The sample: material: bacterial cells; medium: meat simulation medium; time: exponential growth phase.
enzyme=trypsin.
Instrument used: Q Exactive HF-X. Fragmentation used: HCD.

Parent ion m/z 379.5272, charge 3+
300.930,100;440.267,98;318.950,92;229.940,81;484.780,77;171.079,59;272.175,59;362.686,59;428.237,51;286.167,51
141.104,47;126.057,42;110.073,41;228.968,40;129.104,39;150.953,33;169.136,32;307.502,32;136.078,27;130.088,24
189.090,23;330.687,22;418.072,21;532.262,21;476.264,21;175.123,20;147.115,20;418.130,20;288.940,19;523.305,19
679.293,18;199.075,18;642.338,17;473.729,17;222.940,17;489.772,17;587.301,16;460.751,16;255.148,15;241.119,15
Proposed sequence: ESPVHM[+15.9949]PAPR 0.99
Mods: oxidation on M6; Formula: C48H77N15O15S; Monoisotopic mass: 1135.5444 Da; Error: +13.5 ppm; Precursor neutral mass: 1135.560 Da; Residues whose order the peaks leave open: E1-S2, P3-V4, P7-A8
Ion assignments:
imm H: 110.073
y1: 175.123
a2: 189.090
b2-18: 199.075
y2-17: 255.148
y2: 272.175
y8^3: 307.502
y6-64^2: 330.687
y6^2: 362.686
y4: 440.267
y8^2: 460.751
y5-64: 523.305
b5-18: 532.262
y5: 587.301
b6-18: 679.293